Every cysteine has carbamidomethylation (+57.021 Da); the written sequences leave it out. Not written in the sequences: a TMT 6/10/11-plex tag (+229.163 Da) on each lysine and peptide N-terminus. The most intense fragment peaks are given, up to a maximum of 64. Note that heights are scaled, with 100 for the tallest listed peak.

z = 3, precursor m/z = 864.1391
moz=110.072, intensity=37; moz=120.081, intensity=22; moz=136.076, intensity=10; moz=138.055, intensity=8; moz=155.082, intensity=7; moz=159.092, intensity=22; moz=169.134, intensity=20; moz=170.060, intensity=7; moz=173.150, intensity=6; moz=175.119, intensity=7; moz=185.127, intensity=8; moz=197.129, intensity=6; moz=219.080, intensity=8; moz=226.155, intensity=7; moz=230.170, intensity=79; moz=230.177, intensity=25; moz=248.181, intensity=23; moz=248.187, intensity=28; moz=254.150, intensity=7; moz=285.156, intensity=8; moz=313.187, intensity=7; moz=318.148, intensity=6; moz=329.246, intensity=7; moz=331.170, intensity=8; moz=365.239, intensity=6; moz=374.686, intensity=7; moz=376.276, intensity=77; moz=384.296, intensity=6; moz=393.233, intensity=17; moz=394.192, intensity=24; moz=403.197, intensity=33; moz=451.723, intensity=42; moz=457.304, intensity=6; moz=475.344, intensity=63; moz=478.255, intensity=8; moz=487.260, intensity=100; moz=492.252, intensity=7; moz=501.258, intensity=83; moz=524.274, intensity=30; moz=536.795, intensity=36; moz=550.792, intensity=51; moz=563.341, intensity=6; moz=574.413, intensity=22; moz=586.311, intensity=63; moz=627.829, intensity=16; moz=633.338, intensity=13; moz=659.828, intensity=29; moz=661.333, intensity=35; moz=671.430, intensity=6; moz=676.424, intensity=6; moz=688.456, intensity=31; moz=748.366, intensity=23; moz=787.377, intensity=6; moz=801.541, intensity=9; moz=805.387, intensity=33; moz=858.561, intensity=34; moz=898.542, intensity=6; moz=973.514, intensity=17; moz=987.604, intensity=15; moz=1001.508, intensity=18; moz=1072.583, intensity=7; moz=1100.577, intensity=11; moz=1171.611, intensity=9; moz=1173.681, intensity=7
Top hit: YMHSGPVVAM[Oxidation]VWEGLNVVK, 0.99
Mods: oxidation on M10 | Precursor mass error: +3.9 ppm | Intensity explained: 76% | Cleavages seen: 18 of 18 | Observed mass: 2589.395 Da | Residues the ladder does not order: none
Peak assignments:
| m/z | ion |
|---|---|
| 110.072 | Imm-H |
| 136.076 | Imm-Y |
| 155.082 | GP internal |
| 159.092 | Imm-W |
| 169.134 | PV-CO internal |
| 197.129 | PV internal |
| 219.080 | AM[Oxidation] internal |
| 230.170 | whole tag |
| 254.150 | GPV internal |
| 285.156 | GLN internal |
| 313.187 | NVV internal |
| 318.148 | VAM[Oxidation] internal |
| 331.170 | b3++ |
| 365.239 | a1+ |
| 374.686 | b4++ |
| 376.276 | y1+ |
| 393.233 | b1+ |
| 394.192 | b5-H2O++ |
| 403.197 | b5++ |
| 451.723 | b6++ |
| 475.344 | y2+ |
| 492.252 | b7-H2O++ |
| 501.258 | b7++ |
| 524.274 | b2+ |
| 550.792 | b8++ |
| 574.413 | y3+ |
| 586.311 | b9++ |
| 633.338 | a3+ |
| 659.828 | b10++ |
| 661.333 | b3+ |
| 671.430 | y4-NH3+ |
| 688.456 | y4+ |
| 748.366 | b4+ |
| 787.377 | b5-H2O+ |
| 801.541 | y5+ |
| 805.387 | b5+ |
| 858.561 | y6+ |
| 973.514 | a7+ |
| 987.604 | y7+ |
| 1001.508 | b7+ |
| 1072.583 | a8+ |
| 1100.577 | b8+ |
| 1171.611 | b9+ |
| 1173.681 | y8+ |

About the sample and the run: Source species: Homo sapiens. Recorded for this sample: run type: fraction series; material: cells; fraction: 8. Enzyme: trypsin. Instrument and fragmentation method: Q Exactive HF, HCD.